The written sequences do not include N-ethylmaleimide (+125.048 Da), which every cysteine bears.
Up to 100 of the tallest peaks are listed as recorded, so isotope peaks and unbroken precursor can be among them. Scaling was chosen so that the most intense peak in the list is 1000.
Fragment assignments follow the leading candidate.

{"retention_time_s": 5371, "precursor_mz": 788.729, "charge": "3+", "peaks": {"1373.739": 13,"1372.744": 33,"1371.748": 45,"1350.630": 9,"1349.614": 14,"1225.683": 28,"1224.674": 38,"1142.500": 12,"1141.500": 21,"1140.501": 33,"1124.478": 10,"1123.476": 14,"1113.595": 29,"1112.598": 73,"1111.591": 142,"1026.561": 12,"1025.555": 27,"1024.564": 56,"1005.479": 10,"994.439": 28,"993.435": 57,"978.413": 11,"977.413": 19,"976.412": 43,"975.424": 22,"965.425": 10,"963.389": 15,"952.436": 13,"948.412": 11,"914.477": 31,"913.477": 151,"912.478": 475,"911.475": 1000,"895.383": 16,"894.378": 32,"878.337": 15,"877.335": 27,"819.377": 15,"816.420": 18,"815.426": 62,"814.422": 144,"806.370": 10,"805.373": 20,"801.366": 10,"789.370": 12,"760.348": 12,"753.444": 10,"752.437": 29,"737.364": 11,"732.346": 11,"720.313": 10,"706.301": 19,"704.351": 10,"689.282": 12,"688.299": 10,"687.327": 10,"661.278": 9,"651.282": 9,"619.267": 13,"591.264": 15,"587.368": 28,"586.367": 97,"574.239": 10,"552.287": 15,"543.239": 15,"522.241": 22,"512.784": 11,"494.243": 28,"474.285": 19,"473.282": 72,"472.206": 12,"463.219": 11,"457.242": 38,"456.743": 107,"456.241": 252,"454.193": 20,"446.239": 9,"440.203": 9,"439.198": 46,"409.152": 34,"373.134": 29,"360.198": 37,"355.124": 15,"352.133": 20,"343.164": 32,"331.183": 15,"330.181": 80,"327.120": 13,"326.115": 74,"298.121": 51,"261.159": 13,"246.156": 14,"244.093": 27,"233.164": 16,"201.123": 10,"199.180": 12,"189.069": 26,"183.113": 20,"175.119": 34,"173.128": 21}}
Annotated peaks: y7 = 911.48 | y7 isotope = 912.48 | y7^2 = 456.24 | y7 2nd isotope = 913.48 | y6 = 814.42 | y9 = 1111.59 | y7^2 isotope = 456.74 | y5 = 586.37 | internal-PC = 326.12 | y9 isotope = 1112.60 | y4 = 473.28 | y6 isotope = 815.43 | b9 = 993.44 | y8 = 1024.56 | internal-PC-CO = 298.12 | internal-LPC = 439.20 | y11 = 1371.75 | b9-NH3 = 976.41 | y10 = 1224.67 | y7^2 2nd isotope = 457.24 | y3 = 360.20 | y1 = 175.12 | b4 = 409.15 | b10 = 1140.50 | y11 isotope = 1372.74 | internal-NEV = 343.16 | y7 3rd isotope = 914.48 | internal-ENE = 373.13 | y9 2nd isotope = 1113.60 | b9 isotope = 994.44 | y5 isotope = 587.37 | a5 = 494.24 | y10 isotope = 1225.68 | internal-EN = 244.09 | b8-NH3 = 877.34 | b2 = 189.07 | b9-H2O = 975.42 | b5 = 522.24 | b10 isotope = 1141.50 | internal-LS-CO = 173.13 | internal-LS-H2O = 183.11 | b3 = 352.13 | b9-NH3 isotope = 977.41 | y4 isotope = 474.29 | internal-FL-CO = 233.16 | b8-NH3 isotope = 878.34 | internal-LPCI = 552.29 | internal-ENE-H2O = 355.12 | y2 = 246.16 | b10-NH3 = 1123.48 | internal-FL = 261.16 | y11 2nd isotope = 1373.74 | internal-PC isotope = 327.12 | b10 2nd isotope = 1142.50 | internal-ENEV = 472.21 | y8^2 = 512.78 | internal-PCILNA = 737.36 | b9-NH3 2nd isotope = 978.41 | internal-YGIE = 463.22 | b10-NH3 isotope = 1124.48 | internal-LS = 201.12 | b6 = 651.28 | internal-LPC isotope = 440.20
Matches: {"GMYGIENEVFLSLPCILNAR": "confident"}
Monoisotopic mass: 2363.1654 Da
Matched intensity: 87%

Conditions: The sample was prepared from Rattus norvegicus. The sample: material: cardiac mitochondria; treatment: ex vivo ischemia-reperfusion; medium: hyperglycemic Krebs-Henseleit buffer. Enzymatic digestion was performed using trypsin. Instrument used: Q Exactive HF.